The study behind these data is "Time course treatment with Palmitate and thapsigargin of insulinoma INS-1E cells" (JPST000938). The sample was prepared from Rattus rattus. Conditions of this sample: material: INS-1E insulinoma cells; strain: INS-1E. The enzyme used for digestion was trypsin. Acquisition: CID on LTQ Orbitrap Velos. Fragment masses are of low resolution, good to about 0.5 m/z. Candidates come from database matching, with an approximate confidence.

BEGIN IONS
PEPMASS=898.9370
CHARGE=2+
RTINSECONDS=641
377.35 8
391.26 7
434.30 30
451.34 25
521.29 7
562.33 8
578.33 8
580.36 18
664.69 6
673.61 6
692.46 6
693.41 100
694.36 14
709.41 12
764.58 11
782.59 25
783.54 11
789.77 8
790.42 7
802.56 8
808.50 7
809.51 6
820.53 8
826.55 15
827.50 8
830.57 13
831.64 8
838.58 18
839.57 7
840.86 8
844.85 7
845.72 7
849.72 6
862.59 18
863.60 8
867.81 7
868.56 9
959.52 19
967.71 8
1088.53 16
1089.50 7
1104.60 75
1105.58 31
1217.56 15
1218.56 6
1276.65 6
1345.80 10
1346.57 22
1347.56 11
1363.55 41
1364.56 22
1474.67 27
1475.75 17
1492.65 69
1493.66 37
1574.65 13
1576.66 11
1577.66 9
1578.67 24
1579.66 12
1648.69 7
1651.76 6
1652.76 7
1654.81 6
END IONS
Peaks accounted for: 434.30 is b1, 451.34 is y1, 521.29 is b2, 562.33 is y2-H2O, 578.33 is b3, 580.36 is y2, 692.46 is y3-NH3, 693.41 is b4, 694.36 is b4 isotope, 709.41 is y3, 820.53 is y4-H2O, 830.57 is b5, 831.64 is b5 isotope, 838.58 is y4, 839.57 is y4 isotope, 959.52 is b6, 1088.53 is b7, 1089.50 is b7 isotope, 1104.60 is y6, 1105.58 is y6 isotope, 1217.56 is b8, 1218.56 is b8 isotope, 1276.65 is y8, 1346.57 is b9, 1347.56 is b9 isotope, 1363.55 is y9, 1364.56 is y9 isotope
Putative peptide: [iTRAQ8plex]-ESGDHEEEEK[iTRAQ8plex]
Reliability: confident
PTMs: an iTRAQ 8-plex tag on the N-terminus and an iTRAQ 8-plex tag on K10; Mass error: -5.1 ppm; Matched intensity: 54%; Protein match: Hepatoma-derived growth factor (Hdgf, Q8VHK7); Residues the ladder does not order: none